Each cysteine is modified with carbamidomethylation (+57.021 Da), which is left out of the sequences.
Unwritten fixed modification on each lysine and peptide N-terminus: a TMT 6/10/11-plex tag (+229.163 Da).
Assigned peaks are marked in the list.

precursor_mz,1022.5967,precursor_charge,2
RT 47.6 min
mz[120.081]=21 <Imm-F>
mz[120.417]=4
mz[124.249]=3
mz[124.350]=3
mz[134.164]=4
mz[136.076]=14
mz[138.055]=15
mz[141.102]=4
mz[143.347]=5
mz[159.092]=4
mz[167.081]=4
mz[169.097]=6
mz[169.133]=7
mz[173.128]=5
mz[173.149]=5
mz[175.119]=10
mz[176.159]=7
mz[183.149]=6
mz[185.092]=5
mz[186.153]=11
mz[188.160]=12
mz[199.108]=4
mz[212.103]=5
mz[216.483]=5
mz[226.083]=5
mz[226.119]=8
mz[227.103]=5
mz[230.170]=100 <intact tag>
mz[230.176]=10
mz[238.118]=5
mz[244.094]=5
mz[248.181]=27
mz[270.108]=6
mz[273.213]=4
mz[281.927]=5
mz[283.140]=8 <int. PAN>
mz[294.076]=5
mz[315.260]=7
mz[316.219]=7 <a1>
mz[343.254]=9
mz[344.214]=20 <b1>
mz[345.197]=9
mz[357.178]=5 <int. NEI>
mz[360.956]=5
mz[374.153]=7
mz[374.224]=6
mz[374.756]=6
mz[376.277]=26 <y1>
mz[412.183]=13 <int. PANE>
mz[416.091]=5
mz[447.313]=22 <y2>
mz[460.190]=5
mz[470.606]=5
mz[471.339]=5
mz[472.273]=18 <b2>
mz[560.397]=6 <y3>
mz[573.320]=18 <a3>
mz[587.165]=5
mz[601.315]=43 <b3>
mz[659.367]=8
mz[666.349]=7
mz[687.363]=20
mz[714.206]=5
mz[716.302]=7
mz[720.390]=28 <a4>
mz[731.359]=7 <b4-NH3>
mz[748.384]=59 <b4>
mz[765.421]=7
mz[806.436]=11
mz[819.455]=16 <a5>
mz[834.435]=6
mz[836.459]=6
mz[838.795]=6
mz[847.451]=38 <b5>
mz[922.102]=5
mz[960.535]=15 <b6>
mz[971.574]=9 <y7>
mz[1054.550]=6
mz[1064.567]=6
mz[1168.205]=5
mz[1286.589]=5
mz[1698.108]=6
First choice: NQEFVLLPANEIAK
Estimated probability: 0.99
PTMs: only the fixed ones
Monoisotopic mass: 2043.1770 Da
Intensity explained: 53%
Backbone bonds with an ion: 10 of 13
Protein: Kelch-like family member 5 (Klhl5, Q1EG90)
Organism: Rattus norvegicus

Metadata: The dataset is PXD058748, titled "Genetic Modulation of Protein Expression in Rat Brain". Source organism: Rattus norvegicus. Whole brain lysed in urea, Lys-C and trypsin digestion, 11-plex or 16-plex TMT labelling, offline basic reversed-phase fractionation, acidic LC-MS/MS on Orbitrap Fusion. Recorded for this sample: material: whole brain. Digested with trypsin. Fragmentation by HCD; spectra measured on Orbitrap Fusion.